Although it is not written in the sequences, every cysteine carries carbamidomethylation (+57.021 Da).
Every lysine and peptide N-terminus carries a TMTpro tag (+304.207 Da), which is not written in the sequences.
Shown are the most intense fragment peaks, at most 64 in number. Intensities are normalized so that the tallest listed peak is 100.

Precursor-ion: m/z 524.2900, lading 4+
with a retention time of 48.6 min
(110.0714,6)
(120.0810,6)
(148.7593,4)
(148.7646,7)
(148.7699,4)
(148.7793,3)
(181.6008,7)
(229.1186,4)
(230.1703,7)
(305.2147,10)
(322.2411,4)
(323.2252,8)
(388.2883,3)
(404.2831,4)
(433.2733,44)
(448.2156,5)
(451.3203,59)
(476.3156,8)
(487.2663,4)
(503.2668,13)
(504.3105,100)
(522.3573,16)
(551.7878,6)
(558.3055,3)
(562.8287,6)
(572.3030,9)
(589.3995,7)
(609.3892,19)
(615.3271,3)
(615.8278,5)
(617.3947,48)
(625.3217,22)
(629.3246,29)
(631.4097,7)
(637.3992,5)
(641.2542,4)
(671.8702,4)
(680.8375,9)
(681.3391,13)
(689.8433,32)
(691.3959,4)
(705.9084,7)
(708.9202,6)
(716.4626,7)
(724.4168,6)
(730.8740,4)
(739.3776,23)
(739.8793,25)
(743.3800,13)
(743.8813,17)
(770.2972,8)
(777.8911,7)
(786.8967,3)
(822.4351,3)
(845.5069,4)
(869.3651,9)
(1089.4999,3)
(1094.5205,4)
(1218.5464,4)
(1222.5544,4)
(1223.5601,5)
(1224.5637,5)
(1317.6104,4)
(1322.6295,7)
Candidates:
* QALVEFENIDSAK with a sodium ion in place of a proton (+21.982 Da) (unlocalised) - 0.90
Source protein: Heterogeneous nuclear ribonucleoprotein L-like (Hnrnpll, Q921F4)
Protein positions: 162-174
Species: Mus musculus
What each peak is: immonium F = 120.08 | int(VE) = 229.12 | whole tag = 305.21 | b1 = 433.27 | y1 = 451.32 | a2 = 476.32 | b2 = 504.31 | y2 = 522.36 | y7++ = 551.79 | a3 = 589.40 | y3 = 609.39 | b3 = 617.39 | y8++ = 625.32 | y9-H2O++ = 680.84 | y9-H2O++ 13C = 681.34 | y9++ = 689.84 | b4 = 716.46 | y4 = 724.42 | y10++ = 739.38 | y10++ 13C = 739.88 | y12-H2O++ = 822.44 | b5 = 845.51

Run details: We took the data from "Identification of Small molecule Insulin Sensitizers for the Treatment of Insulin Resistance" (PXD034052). The sample material stems from Mus musculus. The study develops a luminescence-based high-throughput assay for GLUT4 translocation and identifies a small-molecule insulin sensitizer that acts through Unc119 proteins, independently of PPAR. Proteomics samples were TMTpro 16-plex labelled, pooled and fractionated, so each run holds a mix of conditions. Sample conditions: multiplex: pooled TMTpro-16plex channels of mixed experimental conditions. The protease used was trypsin. The instrument was Orbitrap Eclipse, and the fragmentation method was HCD.